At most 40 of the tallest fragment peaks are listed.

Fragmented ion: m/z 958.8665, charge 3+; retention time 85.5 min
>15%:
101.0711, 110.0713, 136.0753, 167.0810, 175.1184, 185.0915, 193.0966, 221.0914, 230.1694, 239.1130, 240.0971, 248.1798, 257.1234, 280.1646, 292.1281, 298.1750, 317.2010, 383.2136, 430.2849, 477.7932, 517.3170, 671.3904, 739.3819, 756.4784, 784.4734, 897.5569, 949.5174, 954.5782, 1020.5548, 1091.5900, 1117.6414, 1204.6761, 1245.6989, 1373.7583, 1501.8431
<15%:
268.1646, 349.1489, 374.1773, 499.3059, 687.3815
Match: (tmt)-SLSPGLLGYQQPSLLAAPLGLADAHR, confident
Modified residues: a TMT 6/10/11-plex tag on the N-terminus | Elemental formula: C127[13C]4H213N34[15N]O37 | Precursor error: -6.6 ppm | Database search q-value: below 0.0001 | Measured neutral mass: 2873.578 Da | Stretches of unproven order: P4-G5, P12-L14, P18-L19, G20-D23, A24-H25
Annotation: 175.1184 = y1; 383.2136 = y3; 739.3819 = y7; 949.5174 = y9; 1020.5548 = y10; 1091.5900 = y11; 1204.6761 = y12; 1501.8431 = y15; 317.2010 = b1; 430.2849 = b2; 517.3170 = b3; 671.3904 = b5; 784.4734 = b6; 897.5569 = b7; 954.5782 = b8; 1117.6414 = b9; 1245.6989 = b10; 1373.7583 = b11; 499.3059 = b3-H2O; 756.4784 = a6; 167.0810 = SP-H2O internal; 185.0915 = SP internal; 193.0966 = GY-CO internal; 221.0914 = GY internal; 257.1234 = QQ internal; 268.1646 = PGL internal; 280.1646 = LSP-H2O internal; 292.1281 = YQ internal; 298.1750 = LSP internal; 349.1489 = GYQ internal; 101.0711 = Imm-Q; 110.0713 = Imm-H; 136.0753 = Imm-Y; 230.1694 = whole tag

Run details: Organism: Mus musculus. Sample details: material: CD4+ T cell blasts; extract: streptavidin affinity purification; mixed: p110δ-AviTag vs control pull-down, unstimulated vs TCR-stimulated. The protease used was trypsin. The peptide ions were fragmented by HCD; the mass spectrometer was Q Exactive Plus.